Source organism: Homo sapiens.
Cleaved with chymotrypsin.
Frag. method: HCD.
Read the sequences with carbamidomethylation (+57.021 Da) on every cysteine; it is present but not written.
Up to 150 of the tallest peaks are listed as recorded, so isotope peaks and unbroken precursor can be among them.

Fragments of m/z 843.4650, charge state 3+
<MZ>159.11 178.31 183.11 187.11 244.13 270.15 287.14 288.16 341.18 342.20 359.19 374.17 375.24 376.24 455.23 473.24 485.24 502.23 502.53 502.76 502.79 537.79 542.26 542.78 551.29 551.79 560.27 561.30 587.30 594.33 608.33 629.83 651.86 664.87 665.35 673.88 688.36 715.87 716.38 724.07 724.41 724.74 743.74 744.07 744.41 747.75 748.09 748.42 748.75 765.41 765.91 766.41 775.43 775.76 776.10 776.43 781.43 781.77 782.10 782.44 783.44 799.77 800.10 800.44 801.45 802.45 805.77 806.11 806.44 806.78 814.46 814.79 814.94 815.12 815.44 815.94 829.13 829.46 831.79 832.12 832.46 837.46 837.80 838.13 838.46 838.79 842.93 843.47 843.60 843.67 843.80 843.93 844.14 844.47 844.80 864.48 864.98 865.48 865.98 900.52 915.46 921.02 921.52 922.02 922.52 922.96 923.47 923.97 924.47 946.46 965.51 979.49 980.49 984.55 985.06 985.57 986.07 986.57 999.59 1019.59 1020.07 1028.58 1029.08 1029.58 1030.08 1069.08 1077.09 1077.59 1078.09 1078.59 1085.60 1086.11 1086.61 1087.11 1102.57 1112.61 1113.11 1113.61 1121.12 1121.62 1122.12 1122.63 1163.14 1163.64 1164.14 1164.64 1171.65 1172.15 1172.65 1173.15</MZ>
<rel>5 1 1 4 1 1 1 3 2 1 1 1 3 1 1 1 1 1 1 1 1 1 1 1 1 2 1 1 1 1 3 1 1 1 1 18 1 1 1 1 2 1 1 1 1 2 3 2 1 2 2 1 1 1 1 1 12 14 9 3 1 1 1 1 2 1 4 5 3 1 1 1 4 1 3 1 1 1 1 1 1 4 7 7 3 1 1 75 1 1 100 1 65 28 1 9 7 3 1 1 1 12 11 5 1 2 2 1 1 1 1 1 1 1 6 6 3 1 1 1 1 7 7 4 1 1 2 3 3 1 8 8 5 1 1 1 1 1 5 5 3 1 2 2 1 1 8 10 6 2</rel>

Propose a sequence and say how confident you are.
SVTANSKIVVVTAGVRQQEGESRL
P(correct): 0.99
Close rivals: none close

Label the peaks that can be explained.
159.11: a2+, 187.11: b2+, 244.13: y4-NH3++, 270.15: b3-H2O+, 287.14: internal TAN, 288.16: b3+, 341.18: b4-H2O+, 359.19: b4+, 374.17: internal TANS, 375.24: y3+, 376.24: y3+ isotope, 455.23: b5-H2O+, 473.24: b5+, 542.26: b6-H2O+, 542.78: y9-H2O++, 551.79: y9++, 560.27: b6+, 561.30: y5+, 629.83: y11++, 665.35: y12++, 688.36: b7+, 715.87: y13++, 716.38: y13++ isotope, 747.75: y21+++, 748.09: y21+++ isotope, 748.42: y21+++ 2nd isotope, 748.75: y21+++ 3rd isotope, 765.41: y14++, 765.91: y14++ isotope, 766.41: y14++ 2nd isotope, 781.43: y22+++, 781.77: y22+++ isotope, 782.10: y22+++ 2nd isotope, 782.44: y22+++ 3rd isotope, 801.45: b8+, 802.45: b8+ isotope, 814.46: y23+++, 814.79: y23+++ isotope, 814.94: y15++, 815.12: y23+++ 2nd isotope, 815.44: y15++ isotope, 815.94: y15++ 2nd isotope, 837.46: precursor-H2O+++, 837.80: precursor-NH3+++, 838.13: precursor-NH3+++ isotope, 838.46: precursor-NH3+++ 2nd isotope, 838.79: precursor-NH3+++ 3rd isotope, 843.47: precursor+++, 843.80: precursor+++ isotope, 844.14: precursor+++ 2nd isotope, 844.47: precursor+++ 3rd isotope, 864.48: y16++, 864.98: y16++ isotope, 865.48: y16++ 2nd isotope, 865.98: y16++ 3rd isotope, 900.52: b9+, 921.02: y17++, 921.52: y17++ isotope, 922.02: y17++ 2nd isotope, 922.52: y17++ 3rd isotope, 946.46: y8+, 984.55: b19++, 985.06: y18++, 985.57: y18++ isotope, 986.07: y18++ 2nd isotope, 986.57: y18++ 3rd isotope, 999.59: b10+, 1020.07: y19-NH3++, 1028.58: y19++, 1029.08: y19++ isotope, 1029.58: y19++ 2nd isotope, 1030.08: y19++ 3rd isotope, 1077.09: y20-NH3++, 1077.59: b21++, 1078.09: b21++ isotope, 1078.59: b21++ 2nd isotope, 1085.60: y20++, 1086.11: y20++ isotope, 1086.61: y20++ 2nd isotope, 1087.11: y20++ 3rd isotope, 1102.57: y9+, 1112.61: y21-NH3++, 1113.11: y21-NH3++ isotope, 1113.61: y21-NH3++ 2nd isotope, 1121.12: y21++, 1121.62: y21++ isotope, 1122.12: y21++ 2nd isotope, 1122.63: y21++ 3rd isotope, 1163.14: y22-NH3++, 1163.64: y22-NH3++ isotope, 1164.14: y22-NH3++ 2nd isotope, 1164.64: y22-NH3++ 3rd isotope, 1171.65: y22++, 1172.15: y22++ isotope, 1172.65: y22++ 2nd isotope, 1173.15: y22++ 3rd isotope